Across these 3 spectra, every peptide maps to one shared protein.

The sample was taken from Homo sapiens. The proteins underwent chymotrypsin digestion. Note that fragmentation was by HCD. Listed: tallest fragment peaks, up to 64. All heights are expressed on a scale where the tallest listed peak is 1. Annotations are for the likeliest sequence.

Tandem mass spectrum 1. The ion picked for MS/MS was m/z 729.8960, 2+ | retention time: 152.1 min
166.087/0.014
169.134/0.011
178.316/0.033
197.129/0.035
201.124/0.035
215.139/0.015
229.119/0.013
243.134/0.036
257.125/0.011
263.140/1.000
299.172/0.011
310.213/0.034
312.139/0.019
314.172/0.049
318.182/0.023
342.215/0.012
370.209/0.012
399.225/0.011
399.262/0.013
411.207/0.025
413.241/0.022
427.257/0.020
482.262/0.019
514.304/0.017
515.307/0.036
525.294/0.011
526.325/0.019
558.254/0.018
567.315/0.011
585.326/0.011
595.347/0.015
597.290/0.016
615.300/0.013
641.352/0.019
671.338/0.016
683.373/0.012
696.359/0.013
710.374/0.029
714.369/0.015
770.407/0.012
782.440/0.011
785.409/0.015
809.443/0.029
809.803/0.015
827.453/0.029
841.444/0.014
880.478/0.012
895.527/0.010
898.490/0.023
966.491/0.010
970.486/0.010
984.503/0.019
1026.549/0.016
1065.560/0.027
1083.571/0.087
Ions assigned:
166.087 y1
215.139 a2
243.134 b2
257.125 internal AQG
263.140 y2
299.172 internal VAQ
314.172 b3
370.209 internal AQGI
399.225 internal ALVD
399.262 a4
413.241 internal EALV
427.257 b4
526.325 b5
641.352 b6
710.374 b7-H2O
809.443 b8-H2O
827.453 b8
880.478 b9-H2O
898.490 b9
1026.549 b10
1065.560 b11-H2O
1083.571 b11
First choice: LEALVDSVAQGIPF, near certain

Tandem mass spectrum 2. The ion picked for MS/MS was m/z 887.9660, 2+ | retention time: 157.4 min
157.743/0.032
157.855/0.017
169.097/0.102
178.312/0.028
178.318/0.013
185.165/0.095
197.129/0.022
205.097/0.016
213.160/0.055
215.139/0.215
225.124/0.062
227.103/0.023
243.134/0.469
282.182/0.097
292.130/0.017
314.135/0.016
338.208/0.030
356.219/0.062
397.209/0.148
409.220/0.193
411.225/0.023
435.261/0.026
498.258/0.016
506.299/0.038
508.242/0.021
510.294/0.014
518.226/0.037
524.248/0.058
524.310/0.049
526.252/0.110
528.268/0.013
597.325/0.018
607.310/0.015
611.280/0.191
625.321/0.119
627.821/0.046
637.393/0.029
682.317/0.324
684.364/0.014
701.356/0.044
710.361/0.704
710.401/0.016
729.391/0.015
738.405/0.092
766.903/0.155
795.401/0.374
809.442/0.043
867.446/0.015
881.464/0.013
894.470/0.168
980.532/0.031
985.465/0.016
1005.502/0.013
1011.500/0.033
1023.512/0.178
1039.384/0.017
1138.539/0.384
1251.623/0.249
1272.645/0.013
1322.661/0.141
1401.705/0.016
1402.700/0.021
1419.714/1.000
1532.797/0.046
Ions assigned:
169.097 internal PA
185.165 internal VL-CO
213.160 internal VL
215.139 a2
225.124 b2-H2O
243.134 b2
282.182 internal LPA
338.208 b3-H2O
356.219 b3
397.209 internal PALD
409.220 y3
435.261 b4-H2O
506.299 b5-H2O
524.248 y4
524.310 b5
526.252 internal PALDE
611.280 y5
625.321 internal PALDEV
637.393 b6
682.317 y6
701.356 y13-H2O 2+
710.361 y13 2+
766.903 y14 2+
795.401 y7
881.464 b8
894.470 y8
980.532 b9
1005.502 y9-H2O
1023.512 y9
1138.539 y10
1251.623 y11
1322.661 y12
1401.705 y13-H2O
1402.700 y13-NH3
1419.714 y13
1532.797 y14
First choice: ELLPALDEVLASDSRF, near certain

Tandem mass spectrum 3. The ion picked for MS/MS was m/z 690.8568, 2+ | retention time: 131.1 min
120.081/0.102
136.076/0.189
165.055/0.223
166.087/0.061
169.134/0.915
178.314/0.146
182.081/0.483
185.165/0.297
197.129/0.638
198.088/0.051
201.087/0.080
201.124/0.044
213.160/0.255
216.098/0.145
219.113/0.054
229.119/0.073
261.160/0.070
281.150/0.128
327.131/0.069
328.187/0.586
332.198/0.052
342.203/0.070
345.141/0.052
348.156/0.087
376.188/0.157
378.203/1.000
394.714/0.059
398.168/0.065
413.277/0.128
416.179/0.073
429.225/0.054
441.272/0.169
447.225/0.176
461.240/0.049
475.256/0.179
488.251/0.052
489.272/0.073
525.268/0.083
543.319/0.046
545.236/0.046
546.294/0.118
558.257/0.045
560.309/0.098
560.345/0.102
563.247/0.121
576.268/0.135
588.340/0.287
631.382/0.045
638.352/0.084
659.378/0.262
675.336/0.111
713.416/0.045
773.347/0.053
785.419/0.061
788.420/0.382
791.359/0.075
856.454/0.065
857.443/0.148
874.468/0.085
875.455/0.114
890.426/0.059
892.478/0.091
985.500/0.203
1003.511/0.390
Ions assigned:
120.081 imm F
136.076 imm Y
169.134 internal PV-CO
182.081 y1
185.165 a2
197.129 internal PV
198.088 internal SQ-H2O
201.087 internal AE
201.124 internal LD-CO
213.160 b2
216.098 internal SQ
219.113 internal FA
229.119 internal LD
261.160 internal LF
281.150 y2
327.131 internal ESQ-H2O
328.187 b3
332.198 internal LFA
342.203 internal LDL
345.141 internal ESQ
348.156 internal FAE
376.188 internal DLF
378.203 y3
413.277 a4
416.179 internal AESQ
441.272 b4
447.225 internal DLFA
461.240 internal LFAE
488.251 y4-H2O
489.272 internal LDLF
560.345 a5
576.268 y5-NH3
588.340 b5
631.382 a6
659.378 b6
788.420 b7
857.443 b8-H2O
875.455 b8
985.500 b9-H2O
1003.511 b9
First choice: VLDLFAESQPVY, near certain

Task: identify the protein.
Alpha-N-acetylglucosaminidase (NAGLU, P54802).

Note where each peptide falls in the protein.
VLDLFAESQPVY (380-391), ELLPALDEVLASDSRF (601-616), LEALVDSVAQGIPF (679-692).

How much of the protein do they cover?
The peptides include 42 of the 743 residues of the protein (6%).